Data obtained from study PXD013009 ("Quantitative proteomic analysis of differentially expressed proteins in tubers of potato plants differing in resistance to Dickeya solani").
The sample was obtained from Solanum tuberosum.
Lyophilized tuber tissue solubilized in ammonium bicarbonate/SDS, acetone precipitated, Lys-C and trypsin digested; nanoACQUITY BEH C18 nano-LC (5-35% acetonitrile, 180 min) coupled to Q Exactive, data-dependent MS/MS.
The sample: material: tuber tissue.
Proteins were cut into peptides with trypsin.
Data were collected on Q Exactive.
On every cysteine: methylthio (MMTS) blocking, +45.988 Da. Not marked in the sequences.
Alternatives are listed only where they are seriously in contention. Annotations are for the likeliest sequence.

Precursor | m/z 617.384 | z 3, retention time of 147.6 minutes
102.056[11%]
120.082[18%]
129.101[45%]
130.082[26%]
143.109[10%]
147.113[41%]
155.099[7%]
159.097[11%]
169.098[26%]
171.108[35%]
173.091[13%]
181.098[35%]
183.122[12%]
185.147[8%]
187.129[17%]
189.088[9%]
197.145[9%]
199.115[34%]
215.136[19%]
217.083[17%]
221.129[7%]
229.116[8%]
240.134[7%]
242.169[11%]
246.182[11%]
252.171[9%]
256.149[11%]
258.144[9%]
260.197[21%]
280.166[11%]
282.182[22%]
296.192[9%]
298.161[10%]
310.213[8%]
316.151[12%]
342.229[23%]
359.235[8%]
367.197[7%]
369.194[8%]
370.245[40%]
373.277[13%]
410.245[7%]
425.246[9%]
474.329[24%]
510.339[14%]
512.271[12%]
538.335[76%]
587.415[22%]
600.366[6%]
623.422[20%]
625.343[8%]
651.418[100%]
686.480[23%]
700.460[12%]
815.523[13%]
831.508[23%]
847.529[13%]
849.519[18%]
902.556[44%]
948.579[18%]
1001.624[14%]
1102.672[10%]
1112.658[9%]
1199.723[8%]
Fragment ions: 147.113 (y1) | 260.197 (y2) | 373.277 (y3) | 474.329 (y4) | 587.415 (y5) | 686.480 (y6) | 815.523 (y7) | 902.556 (y8) | 1001.624 (y9) | 1102.672 (y10) | 1199.723 (y11) | 600.366 (y11(2+)) | 370.245 (b4) | 538.335 (b6) | 651.418 (b7) | 849.519 (b9) | 948.579 (b10) | 129.101 (y1-H2O) | 169.098 (b2-NH3) | 240.134 (b3-NH3) | 831.508 (b9-H2O) | 510.339 (a6) | 623.422 (a7) | 189.088 (internal-SE-CO) | 217.083 (internal-SE) | 282.182 (internal-AIP) | 316.151 (internal-VSE) | 102.056 (imm. E)
Sequence: KGAIPALPTVSEVLTLLK [high]
Calculated mass: 1849.1288 Da | Intensity explained: 60% | Neutral mass: 1849.130 Da | Residues the ladder does not order: K1-I4, P5-A6